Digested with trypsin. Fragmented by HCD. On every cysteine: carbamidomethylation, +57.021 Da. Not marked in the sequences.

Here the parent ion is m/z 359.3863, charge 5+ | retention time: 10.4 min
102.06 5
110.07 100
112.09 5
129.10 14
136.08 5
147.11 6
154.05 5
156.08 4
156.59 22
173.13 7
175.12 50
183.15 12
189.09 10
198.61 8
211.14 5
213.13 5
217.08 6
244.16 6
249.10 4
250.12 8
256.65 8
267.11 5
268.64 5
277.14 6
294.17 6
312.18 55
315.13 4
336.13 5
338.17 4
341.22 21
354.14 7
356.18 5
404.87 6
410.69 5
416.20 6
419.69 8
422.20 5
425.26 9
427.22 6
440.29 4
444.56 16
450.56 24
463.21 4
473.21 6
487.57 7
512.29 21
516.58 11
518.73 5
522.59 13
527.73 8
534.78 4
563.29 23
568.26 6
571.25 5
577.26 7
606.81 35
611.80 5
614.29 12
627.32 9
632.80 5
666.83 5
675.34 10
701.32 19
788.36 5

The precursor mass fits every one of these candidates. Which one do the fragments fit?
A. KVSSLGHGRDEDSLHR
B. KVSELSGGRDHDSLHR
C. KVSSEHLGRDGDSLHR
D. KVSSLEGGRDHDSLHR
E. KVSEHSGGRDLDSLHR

Option E.

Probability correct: 0.99
Peak annotations: 110.07 = immonium H, 312.18 = y2, 175.12 = y1, 606.81 = y11(2+), 450.56 = y12(3+), 563.29 = y10(2+), 156.59 = y2(2+), 512.29 = y4, 522.59 = y14(3+), 675.34 = y12(2+), 189.09 = int SE-CO, 425.26 = y3, 627.32 = y5, 256.65 = y4(2+), 354.14 = int SEH, 294.17 = y2-H2O, 217.08 = int SE, 404.87 = y11(3+), 427.22 = b4-NH3, 112.09 = immonium R-NH3, 336.13 = int SEH-H2O, 102.06 = immonium E, 211.14 = b2-NH3, 267.11 = int EH, 632.80 = b12-NH3(2+), 213.13 = y3(2+), 666.83 = y12-NH3(2+), 534.78 = y9(2+), 249.10 = int EH-H2O